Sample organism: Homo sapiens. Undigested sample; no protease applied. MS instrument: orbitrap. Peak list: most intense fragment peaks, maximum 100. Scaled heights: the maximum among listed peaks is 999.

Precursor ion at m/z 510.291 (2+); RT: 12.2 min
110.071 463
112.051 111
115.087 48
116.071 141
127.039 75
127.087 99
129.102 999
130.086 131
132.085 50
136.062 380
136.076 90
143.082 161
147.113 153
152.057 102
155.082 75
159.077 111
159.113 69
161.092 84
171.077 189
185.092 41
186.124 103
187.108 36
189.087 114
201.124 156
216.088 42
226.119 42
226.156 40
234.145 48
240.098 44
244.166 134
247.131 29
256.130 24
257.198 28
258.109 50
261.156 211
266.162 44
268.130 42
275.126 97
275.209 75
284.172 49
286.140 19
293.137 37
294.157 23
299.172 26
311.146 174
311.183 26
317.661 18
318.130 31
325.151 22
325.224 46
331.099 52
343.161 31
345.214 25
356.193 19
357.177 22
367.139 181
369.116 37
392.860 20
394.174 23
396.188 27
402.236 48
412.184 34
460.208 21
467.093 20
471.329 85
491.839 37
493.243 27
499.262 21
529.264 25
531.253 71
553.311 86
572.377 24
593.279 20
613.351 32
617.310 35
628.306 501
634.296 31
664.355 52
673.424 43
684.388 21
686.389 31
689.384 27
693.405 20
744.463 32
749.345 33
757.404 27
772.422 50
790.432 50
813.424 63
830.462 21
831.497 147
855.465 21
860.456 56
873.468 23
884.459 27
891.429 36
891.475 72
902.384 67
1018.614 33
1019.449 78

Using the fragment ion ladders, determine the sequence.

Precursor at m/z 510.291 and 2+, hence neutral mass 1018.567 Da.

Beginning at water plus a proton (19.018), read the y ions from the C-terminus:
y1 147.113: +128.095 = K
y2 275.209: +128.096 = K
y4 471.329: +196.120 = a gap consistent with P + V
y5 572.377: +101.048 = T
y6 673.424: +101.047 = T
y7 744.463: +71.039 = A
y8 831.497: +87.034 = S
Gap from the last y ion to MH+: 188.08 = a gap consistent with G + M, or S + T

b series, reading in from the N-terminus, initial value a proton (1.007):
b2 189.087: +188.080 = a gap consistent with G + M, or S + T
b(n) 873.468: +684.381 = residues left unassigned
Final b -> MH+ less water: 128.10 = K

Result: <188.080>SATT<196.120>KK, incomplete where a mass is shown.

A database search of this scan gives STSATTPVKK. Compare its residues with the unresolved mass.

188.080: ST, 188.080 by calculation
196.120: PV, 196.121 by calculation
The peptide's calculated mass is 1018.566 Da.

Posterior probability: 99%
Fragment ions: {"y1-H2O": 129.10, "b2-H2O": 171.08, "y1": 147.11, "y8": 831.50, "y1-NH3": 130.09, "b2": 189.09, "y4": 471.33, "a2": 161.09, "y2": 275.21, "b3-H2O": 258.11, "PVK internal": 325.22, "y6": 673.42, "y7": 744.46, "y2-H2O": 257.20, "y5": 572.38, "b9": 873.47, "b9-H2O": 855.47}